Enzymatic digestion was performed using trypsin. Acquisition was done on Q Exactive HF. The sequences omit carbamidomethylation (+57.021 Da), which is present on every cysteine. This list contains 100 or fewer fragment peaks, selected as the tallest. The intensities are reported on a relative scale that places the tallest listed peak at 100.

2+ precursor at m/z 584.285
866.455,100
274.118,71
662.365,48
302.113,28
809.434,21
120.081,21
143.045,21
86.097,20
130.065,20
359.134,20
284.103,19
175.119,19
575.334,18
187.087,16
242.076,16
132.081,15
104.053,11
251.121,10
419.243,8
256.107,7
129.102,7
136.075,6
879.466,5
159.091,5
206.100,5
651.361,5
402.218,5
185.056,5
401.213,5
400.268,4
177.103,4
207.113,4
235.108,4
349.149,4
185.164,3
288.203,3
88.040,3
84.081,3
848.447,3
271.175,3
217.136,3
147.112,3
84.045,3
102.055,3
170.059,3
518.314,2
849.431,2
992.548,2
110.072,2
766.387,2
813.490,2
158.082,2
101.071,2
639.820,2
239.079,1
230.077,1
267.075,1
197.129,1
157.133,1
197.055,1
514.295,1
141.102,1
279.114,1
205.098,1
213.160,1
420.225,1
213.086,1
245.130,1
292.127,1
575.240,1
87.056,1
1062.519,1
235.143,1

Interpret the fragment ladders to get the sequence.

The precursor's neutral mass is 1166.555 Da, given m/z 584.285 and charge 2+.

y series, reading in from the C-terminus, initial value water plus a proton (19.018):
y1 175.119: +156.101 = R
y2 288.203: +113.084 = L/I
y3 419.243: +131.040 = M
y4 518.314: +99.071 = V
y5 575.334: +57.020 = G
y6 662.365: +87.031 = S
y7 809.434: +147.069 = F
y8 866.455: +57.021 = G
Difference between MH+ and the last y ion: 301.11 = a mass that would fit D + W

Beginning at a proton (1.007), read the b ions from the N-terminus:
b2 302.113: +301.106 = a mass that would fit D + W
b3 359.134: +57.021 = G

Together the steps give [gap 301.106]GFSGVMLR, with each open stretch written as its mass. Leu and Ile weigh the same, so both are written L.

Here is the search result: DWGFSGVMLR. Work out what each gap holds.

301.106 Da is DW, whose residues add up to 301.106.
Whole peptide: calculated 1166.554 Da, measured 1166.555.

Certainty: 99%
Ions assigned: y1 +R = 175.119, y2 +L = 288.203, y3 +M = 419.243, y4 +V = 518.314, y5 +G = 575.334, y6 +S = 662.365, y7 +F = 809.434, y8 +G = 866.455, b2 +DW = 302.113, b3 +G = 359.134, y2-17 = 271.175, y3-17 = 402.218, y8-18 = 848.447, y8-17 = 849.431, b2-18 = 284.103, a1 = 88.040, a2 = 274.118, internal-GF-28 = 177.103, internal-GF = 205.098, internal-FS-28 = 207.113, internal-ML-28 = 217.136, internal-FS = 235.108, internal-ML = 245.130, internal-GFS = 292.127, internal-GFSG = 349.149, L/I immonium = 86.097, M immonium = 104.053, F immonium = 120.081, W immonium = 159.091